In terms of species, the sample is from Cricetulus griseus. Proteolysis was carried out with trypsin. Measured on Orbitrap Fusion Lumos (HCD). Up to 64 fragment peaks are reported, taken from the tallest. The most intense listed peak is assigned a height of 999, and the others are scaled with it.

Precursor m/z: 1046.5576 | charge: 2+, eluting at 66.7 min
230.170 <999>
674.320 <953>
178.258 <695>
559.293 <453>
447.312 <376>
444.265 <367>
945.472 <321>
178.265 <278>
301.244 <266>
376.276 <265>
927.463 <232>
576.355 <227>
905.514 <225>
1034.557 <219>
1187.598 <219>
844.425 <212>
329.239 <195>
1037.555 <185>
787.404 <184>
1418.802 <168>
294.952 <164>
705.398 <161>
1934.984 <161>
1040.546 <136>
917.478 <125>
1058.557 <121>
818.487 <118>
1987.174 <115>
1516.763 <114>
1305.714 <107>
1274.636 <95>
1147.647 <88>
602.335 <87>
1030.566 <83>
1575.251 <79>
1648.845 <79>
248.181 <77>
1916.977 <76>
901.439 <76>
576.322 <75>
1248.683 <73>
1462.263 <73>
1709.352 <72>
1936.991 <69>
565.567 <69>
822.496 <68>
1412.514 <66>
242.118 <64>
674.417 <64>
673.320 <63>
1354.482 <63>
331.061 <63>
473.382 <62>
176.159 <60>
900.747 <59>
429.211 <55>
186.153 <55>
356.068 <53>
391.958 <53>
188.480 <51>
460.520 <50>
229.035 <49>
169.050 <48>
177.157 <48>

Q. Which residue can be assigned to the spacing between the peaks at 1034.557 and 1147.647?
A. The observed gap, 113.090, agrees with the residue mass of leucine or isoleucine (L/I), 113.084.

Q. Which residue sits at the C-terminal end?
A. It is lysine (K).

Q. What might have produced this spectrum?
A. (+229.16)-VDDDLGTIESLEEAK(+229.16) 99%

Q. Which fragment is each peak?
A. cleaved tag = 230.170 | b4 = 674.320 | b3 = 559.293 | y2 = 447.312 | b2 = 444.265 | b7 = 945.472 | a1 = 301.244 | y1 = 376.276 | b7-H2O = 927.463 | y3 = 576.355 | y6 = 905.514 | y7 = 1034.557 | b9 = 1187.598 | b6 = 844.425 | b1 = 329.239 | prec-H2O++ = 1037.555 | b5 = 787.404 | y11 = 1418.802 | y4 = 705.398 | b8-H2O = 1040.546 | a7 = 917.478 | b8 = 1058.557 | y5 = 818.487 | b12 = 1516.763 | y10 = 1305.714 | b10 = 1274.636 | y8 = 1147.647 | a8 = 1030.566 | y13 = 1648.845 | y9 = 1248.683